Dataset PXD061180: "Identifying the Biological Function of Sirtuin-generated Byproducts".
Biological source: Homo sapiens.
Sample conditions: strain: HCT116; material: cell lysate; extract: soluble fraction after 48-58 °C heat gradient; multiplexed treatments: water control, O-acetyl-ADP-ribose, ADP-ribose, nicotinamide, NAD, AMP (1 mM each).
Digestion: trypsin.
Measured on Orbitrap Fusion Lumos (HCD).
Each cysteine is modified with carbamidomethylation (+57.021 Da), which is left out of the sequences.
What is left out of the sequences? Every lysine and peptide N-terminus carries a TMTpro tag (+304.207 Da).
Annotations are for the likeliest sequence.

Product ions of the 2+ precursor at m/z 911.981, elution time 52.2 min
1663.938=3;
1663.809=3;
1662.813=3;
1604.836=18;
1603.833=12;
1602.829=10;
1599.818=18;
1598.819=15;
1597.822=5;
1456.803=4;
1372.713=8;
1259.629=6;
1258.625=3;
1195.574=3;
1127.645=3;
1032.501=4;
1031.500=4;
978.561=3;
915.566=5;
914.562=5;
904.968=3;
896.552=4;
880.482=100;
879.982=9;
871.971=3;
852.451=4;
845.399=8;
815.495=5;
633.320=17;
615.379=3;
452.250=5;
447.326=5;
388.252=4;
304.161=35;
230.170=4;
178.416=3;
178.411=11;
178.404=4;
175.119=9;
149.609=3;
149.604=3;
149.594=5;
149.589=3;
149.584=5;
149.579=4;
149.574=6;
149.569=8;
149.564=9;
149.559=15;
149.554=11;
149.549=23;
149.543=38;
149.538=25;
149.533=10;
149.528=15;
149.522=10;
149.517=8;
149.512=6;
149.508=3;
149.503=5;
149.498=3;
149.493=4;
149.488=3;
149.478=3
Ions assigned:
- 175.119: y1 +R
- 304.161: y2 +E
- 633.320: y5 +TID
- 845.399: y7 +PD
- 1031.500: y9 +SV
- 1258.625: y11 +NL
- 452.250: b1 +M[Oxidation]
- 978.561: b6
- 615.379: b3-CH4SO
- 815.495: b5-CH4SO
- 914.562: b6-CH4SO
- 879.982: prec-CH4SO(2+)
- 915.566: b6-CH4SO 13C
- 1032.501: y9 13C
Proposed peptides:
1) M[Oxidation]INLSVPDTIDER 90%
Monoisotopic mass: 1821.9467 Da
Bond coverage: 7 of 12
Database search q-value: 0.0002
Measured neutral mass: 1821.947 Da